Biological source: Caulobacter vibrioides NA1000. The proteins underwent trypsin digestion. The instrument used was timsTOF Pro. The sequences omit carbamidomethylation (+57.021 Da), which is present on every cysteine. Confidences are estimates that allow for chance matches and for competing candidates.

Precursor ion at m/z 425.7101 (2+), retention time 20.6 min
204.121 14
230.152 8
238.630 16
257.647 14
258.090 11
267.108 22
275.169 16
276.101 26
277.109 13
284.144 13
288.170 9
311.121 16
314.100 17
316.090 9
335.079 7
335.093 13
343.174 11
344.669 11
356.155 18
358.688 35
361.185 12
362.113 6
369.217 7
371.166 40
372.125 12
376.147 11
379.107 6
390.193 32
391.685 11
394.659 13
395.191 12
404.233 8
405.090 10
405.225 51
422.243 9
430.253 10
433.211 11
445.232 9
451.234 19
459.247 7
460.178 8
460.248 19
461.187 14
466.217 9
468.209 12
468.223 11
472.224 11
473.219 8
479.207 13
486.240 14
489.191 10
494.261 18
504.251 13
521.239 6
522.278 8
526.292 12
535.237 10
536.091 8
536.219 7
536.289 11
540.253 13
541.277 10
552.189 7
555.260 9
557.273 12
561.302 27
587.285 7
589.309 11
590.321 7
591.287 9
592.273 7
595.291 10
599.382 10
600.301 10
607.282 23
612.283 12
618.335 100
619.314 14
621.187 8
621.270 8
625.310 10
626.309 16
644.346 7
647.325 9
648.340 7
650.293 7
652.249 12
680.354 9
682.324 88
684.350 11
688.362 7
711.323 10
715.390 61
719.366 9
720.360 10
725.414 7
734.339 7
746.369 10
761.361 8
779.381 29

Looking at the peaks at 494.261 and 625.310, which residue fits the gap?
Measured gap 131.049 versus residue mass 131.040: a match to methionine (M).

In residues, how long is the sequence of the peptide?
8 residues long.

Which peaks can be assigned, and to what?
y4 = 494.261; y5 = 625.310; y6 = 682.324; y7 = 779.381; y7 2+ = 390.193; b6 = 557.273; y2-CH4SO = 230.152; y4-H2O 2+ = 238.630; y5-CH4SO = 561.302; y5-H2O = 607.282; y7-H2O = 761.361

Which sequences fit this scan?
APGMSLM(+15.99)K 95%

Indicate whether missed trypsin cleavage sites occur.
None.

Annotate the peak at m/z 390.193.
The annotation at m/z 390.193 is y7 2+, which stands for the last 7 residues (PGMSLMK), charge 2+.

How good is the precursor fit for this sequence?
The theoretical m/z is 425.7117, which gives an error of -3.8 ppm.

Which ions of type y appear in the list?
y4, y5, y6 and y7.